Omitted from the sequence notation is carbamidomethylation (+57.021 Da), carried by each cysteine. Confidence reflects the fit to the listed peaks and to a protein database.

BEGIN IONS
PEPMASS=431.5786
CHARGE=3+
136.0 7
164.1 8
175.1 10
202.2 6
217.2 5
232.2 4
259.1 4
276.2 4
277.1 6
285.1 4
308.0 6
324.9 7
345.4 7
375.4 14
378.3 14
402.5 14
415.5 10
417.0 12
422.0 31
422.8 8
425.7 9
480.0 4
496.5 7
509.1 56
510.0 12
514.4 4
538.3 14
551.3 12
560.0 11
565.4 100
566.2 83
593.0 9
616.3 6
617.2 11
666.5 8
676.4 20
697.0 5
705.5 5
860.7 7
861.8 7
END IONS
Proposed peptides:
  (+26.02)-HLRPPQYVTR - strong
Mods: an acetaldehyde adduct on the N-terminus; Calculated mass: 1291.7149 Da; Mass error: -0.7 ppm; Bonds covered: 8 of 9
Ion assignments: 565.4 is y9²⁺, 509.1 is y8²⁺, 422.0 is y7-H2O²⁺, 538.3 is y4, 375.4 is y3, 378.3 is b6²⁺, 560.0 is b9²⁺, 175.1 is y1, 425.7 is precursor-H2O³⁺, 164.1 is b1, 666.5 is y5, 860.7 is y7, 277.1 is b2, 217.2 is b3²⁺, 276.2 is y2

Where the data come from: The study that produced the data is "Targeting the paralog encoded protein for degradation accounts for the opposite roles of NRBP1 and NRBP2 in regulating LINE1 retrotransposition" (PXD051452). The sample under study is from Homo sapiens. The study asks how the paralogous pseudokinases NRBP1 and NRBP2 regulate LINE1 retrotransposition. Endogenous NRBP1/2 was immunoprecipitated from MCF-7 cells with an antibody recognising both proteins and compared with a normal rabbit IgG control, in three replicates, to define the interactome. Digestion enzyme: trypsin. Low-resolution MS/MS; allow 0.5 m/z on fragment masses.